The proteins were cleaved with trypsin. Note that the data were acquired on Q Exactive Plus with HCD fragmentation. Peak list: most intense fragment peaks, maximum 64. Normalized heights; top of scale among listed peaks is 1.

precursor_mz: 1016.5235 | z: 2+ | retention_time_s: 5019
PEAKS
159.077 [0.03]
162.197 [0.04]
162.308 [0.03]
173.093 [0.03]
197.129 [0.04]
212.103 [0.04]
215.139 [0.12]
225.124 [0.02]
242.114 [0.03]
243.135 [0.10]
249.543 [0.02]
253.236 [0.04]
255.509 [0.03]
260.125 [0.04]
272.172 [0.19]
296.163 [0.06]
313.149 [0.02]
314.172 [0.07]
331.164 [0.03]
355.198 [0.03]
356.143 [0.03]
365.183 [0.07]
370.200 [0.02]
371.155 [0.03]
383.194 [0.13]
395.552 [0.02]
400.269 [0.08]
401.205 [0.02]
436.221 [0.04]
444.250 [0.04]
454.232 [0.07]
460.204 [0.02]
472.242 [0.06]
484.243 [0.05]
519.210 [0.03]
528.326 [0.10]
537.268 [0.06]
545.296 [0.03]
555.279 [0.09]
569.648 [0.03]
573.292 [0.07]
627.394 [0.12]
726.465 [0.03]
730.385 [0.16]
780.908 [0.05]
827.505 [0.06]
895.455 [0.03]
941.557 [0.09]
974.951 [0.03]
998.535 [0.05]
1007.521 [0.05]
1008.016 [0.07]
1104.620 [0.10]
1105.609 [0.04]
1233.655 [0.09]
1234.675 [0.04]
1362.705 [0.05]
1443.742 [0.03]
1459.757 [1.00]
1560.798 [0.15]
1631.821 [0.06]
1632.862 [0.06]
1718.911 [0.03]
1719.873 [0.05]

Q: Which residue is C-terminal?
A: Arginine (R)

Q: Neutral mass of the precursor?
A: 2031.032 Da, obtained as 2 × (m/z − 1.00728).

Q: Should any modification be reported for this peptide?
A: Negative.

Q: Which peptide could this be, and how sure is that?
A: ELASATPEEYNTVVQKPR
Conf.: almost certain

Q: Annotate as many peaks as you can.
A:
- y2, 272.172
- y3, 400.269
- y4, 528.326
- y5, 627.394
- y6, 726.465
- y7, 827.505
- y8, 941.557
- y9, 1104.620
- y10, 1233.655
- y11, 1362.705
- y12, 1459.757
- y12^2, 730.385
- y13, 1560.798
- y13^2, 780.908
- y16^2, 895.455
- b2, 243.135
- b3, 314.172
- b4, 401.205
- b5, 472.242
- b6, 573.292
- b2-H2O, 225.124
- b3-H2O, 296.163
- b4-H2O, 383.194
- b5-H2O, 454.232
- b6-H2O, 555.279
- a2, 215.139
- a5, 444.250
- a6, 545.296
- parent-H2O^2, 1007.521
- parent-NH3^2, 1008.016
- AS internal, 159.077
- AT internal, 173.093
- SAT-H2O internal, 242.114
- SAT internal, 260.125
- ASAT internal, 331.164
- PEEY internal, 519.210